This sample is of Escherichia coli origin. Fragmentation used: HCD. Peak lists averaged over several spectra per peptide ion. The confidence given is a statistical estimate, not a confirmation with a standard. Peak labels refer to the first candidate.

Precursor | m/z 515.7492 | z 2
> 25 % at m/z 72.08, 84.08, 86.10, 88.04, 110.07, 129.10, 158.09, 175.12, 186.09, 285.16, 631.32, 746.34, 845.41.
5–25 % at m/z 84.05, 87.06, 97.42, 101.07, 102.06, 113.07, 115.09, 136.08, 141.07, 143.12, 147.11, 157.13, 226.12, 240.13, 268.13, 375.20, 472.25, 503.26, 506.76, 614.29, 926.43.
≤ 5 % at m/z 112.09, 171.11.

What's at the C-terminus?
It is arginine (R).

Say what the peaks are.
175.12 -> y1+ +R | 375.20 -> y3+ +AE | 503.26 -> y4+ +Q | 631.32 -> y5+ +Q | 746.34 -> y6+ +D | 845.41 -> y7+ +V | 186.09 -> b2+ +NA | 285.16 -> b3+ +V | 614.29 -> y5-NH3+ | 268.13 -> b3-NH3+ | 87.06 -> a1+ | 158.09 -> a2+ | 143.12 -> int(AV-CO) | 171.11 -> int(AV) | 72.08 -> imm(V) | 84.05 -> imm(E-H2O) | 88.04 -> imm(D) | 101.07 -> imm(Q) | 102.06 -> imm(E) | 112.09 -> imm(R-NH3)

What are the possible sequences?
NAVDQQAER
Estimated confidence: confident, 99%

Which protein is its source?
Probable zinc protease PqqL (pqqL, P31828), residues 394 to 402.